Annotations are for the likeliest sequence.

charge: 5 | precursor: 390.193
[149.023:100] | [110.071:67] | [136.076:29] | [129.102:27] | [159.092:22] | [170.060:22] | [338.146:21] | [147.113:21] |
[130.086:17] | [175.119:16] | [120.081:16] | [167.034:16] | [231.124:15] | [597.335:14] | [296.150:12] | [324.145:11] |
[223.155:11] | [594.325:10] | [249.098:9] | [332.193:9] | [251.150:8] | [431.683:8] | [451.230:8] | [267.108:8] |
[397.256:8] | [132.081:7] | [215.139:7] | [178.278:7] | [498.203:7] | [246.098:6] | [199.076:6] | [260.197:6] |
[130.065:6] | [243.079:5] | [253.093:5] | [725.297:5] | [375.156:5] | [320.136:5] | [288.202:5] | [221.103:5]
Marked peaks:
- 147.113: y1 +K
- 260.197: y2 +I
- 397.256: y3 +H
- 597.335: y5 +AE
- 324.145: b2 +HW
- 498.203: b7(2+)
- 129.102: y1-18
- 130.086: y1-17
- 725.297: b5-18
- 431.683: b6-18(2+)
- 296.150: a2
- 320.136: internal-AEH-18
- 338.146: internal-AEH
- 451.230: internal-LAEH
- 110.071: imm. H
- 159.092: imm. W
Suggested sequence: HWC[Carbamidomethyl]MKHDELLAEHIK
P(correct): 90%
Alternative assignments: none
Elemental formula: C86H131N25O23S2
Source protein: Integrator complex subunit 3 (Ints3, Q7TPD0)
Location: 877-891
Organism: Mus musculus
Neutral mass: 1945.929 Da

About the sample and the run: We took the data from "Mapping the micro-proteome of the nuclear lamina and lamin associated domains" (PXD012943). Sample: Mus musculus. Digestion was done with trypsin. Tandem mass spectra were obtained on LTQ Orbitrap by means of HCD fragmentation.